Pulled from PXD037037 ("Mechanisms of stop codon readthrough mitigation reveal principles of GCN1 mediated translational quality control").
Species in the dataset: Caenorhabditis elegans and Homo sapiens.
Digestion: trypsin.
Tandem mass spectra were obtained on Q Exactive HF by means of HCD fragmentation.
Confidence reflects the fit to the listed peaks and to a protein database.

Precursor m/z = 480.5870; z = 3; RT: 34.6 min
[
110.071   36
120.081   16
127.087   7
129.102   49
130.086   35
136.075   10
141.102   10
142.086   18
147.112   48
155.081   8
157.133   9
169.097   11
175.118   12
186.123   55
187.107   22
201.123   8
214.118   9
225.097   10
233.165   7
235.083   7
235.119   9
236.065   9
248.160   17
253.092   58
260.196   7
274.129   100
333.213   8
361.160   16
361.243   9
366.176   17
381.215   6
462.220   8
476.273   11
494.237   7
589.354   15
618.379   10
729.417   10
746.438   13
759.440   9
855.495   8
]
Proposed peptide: DHIQNGK(cm)LDLTK
ID confidence: 0.70
Measured neutral mass: 1438.739 Da
Peaks accounted for:
[
110.071   36 "immonium H"
120.081   16 "n/a"
127.087   7 "n/a"
129.102   49 "y1-H2O+"
130.086   35 "y1-NH3+"
136.075   10 "n/a"
141.102   10 "n/a"
142.086   18 "n/a"
147.112   48 "y1+"
155.081   8 "n/a"
157.133   9 "n/a"
169.097   11 "n/a"
175.118   12 "n/a"
186.123   55 "n/a"
187.107   22 "n/a"
201.123   8 "n/a"
214.118   9 "n/a"
225.097   10 "a2+"
233.165   7 "n/a"
235.083   7 "b2-H2O+"
235.119   9 "n/a"
236.065   9 "n/a"
248.160   17 "y2+"
253.092   58 "b2+"
260.196   7 "n/a"
274.129   100 "n/a"
333.213   8 "n/a"
361.160   16 "n/a"
361.243   9 "y3+"
366.176   17 "b3+"
381.215   6 "n/a"
462.220   8 "n/a"
476.273   11 "y4+"
494.237   7 "b4+"
589.354   15 "y5+"
618.379   10 "n/a"
729.417   10 "n/a"
746.438   13 "n/a"
759.440   9 "n/a"
855.495   8 "n/a"
]